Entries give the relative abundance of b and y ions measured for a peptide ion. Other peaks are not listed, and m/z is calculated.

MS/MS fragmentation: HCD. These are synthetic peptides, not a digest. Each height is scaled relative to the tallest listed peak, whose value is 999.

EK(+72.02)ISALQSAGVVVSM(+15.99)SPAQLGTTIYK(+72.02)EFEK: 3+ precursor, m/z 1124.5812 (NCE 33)
147.113		409 (y1)
330.166		730 (b2)
421.735		124 (b7²⁺)
423.224		313 (y3)
443.250		416 (b3)
500.769		107 (b9²⁺)
529.280		579 (b10²⁺)
552.266		278 (y4)
565.292		268 (y8²⁺)
578.814		161 (b11²⁺)
601.319		245 (b5)
752.383		300 (y5)
842.462		141 (b7)
915.446		601 (y6)
986.506		149 (b19²⁺)
1028.530		218 (y7)
1057.552		358 (b10)
1129.578		179 (y8)
1156.621		214 (b11)
1186.606		109 (y21²⁺)
1230.625		189 (y9)
1287.647		999 (y10)
1400.731		523 (y11)
1696.879		293 (y14)

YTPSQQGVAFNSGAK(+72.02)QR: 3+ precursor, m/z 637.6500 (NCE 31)
175.119		276 (y1)
252.150		57 (y3²⁺)
265.118		423 (b2)
287.669		76 (y4²⁺)
303.178		285 (y2)
316.180		58 (y5²⁺)
359.696		139 (y6²⁺)
362.171		24 (b3)
416.717		68 (y7²⁺)
449.203		31 (b4)
490.251		33 (y8²⁺)
503.294		411 (y3)
574.331		224 (y4)
577.262		50 (b5)
631.352		909 (y5)
705.320		100 (b6)
718.384		999 (y6)
762.342		143 (b7)
775.390		12 (y14²⁺)
804.886		3 (b15²⁺)
823.916		111 (y15²⁺)
832.427		649 (y7)
861.410		154 (b8)
874.440		38 (y16²⁺)
932.447		135 (b9)
979.496		374 (y8)
1050.533		308 (y9)
1079.516		12 (b10)
1149.601		51 (y10)
1193.559		11 (b11)
1206.623		68 (y11)
1280.591		8 (b12)
1334.681		16 (y12)

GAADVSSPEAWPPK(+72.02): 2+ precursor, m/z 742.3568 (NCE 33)
129.066		113 (b2)
200.103		235 (b3)
315.130		321 (b4)
414.198		171 (b5)
685.315		403 (b8)
814.358		999 (b9)
1169.584		96 (y10)

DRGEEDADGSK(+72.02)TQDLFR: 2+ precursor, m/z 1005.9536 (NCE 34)
175.119		365 (y1)
272.135		211 (b2)
322.187		101 (y2)
435.271		662 (y3)
458.199		137 (b4)
550.298		55 (y4)
587.242		171 (b5)
678.357		53 (y5)
702.269		789 (b6)
773.306		187 (b7)
779.405		150 (y6)
888.333		862 (b8)
948.440		813 (y16²⁺)
1032.386		92 (b10)
1123.574		999 (y9)
1232.503		87 (b11)
1238.601		149 (y10)
1309.638		671 (y11)
1424.665		140 (y12)
1553.708		76 (y13)
1576.636		449 (b14)

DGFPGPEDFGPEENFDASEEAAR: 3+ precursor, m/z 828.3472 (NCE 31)
173.056		114 (b2)
175.119		849 (y1)
246.156		450 (y2)
317.193		141 (y3)
320.124		376 (b3)
417.177		421 (b4)
446.236		124 (y4)
555.247		34 (y10²⁺)
571.251		226 (b6)
575.278		306 (y5)
662.310		660 (y6)
700.294		97 (b7)
732.815		26 (y13²⁺)
733.348		823 (y7)
761.326		66 (y14²⁺)
815.321		55 (b8)
848.374		999 (y8)
995.443		324 (y9)
1019.411		21 (b10)
1033.932		53 (y19²⁺)
1082.459		33 (y20²⁺)
1109.486		222 (y10)
1116.463		38 (b11)
1245.506		113 (b12)
1521.645		112 (y14)
1668.714		50 (y15)

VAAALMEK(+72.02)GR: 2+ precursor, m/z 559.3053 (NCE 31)
171.113		144 (b2)
175.119		999 (y1)
232.140		18 (y2)
242.150		65 (b3)
313.187		26 (b4)
346.673		18 (y5²⁺)
426.271		16 (b5)
432.257		43 (y3)
472.250		10 (b9²⁺)
561.299		89 (y4)
692.340		144 (y5)
805.424		111 (y6)
876.461		95 (y7)
886.470		2 (b8)
947.498		94 (y8)
1018.535		33 (y9)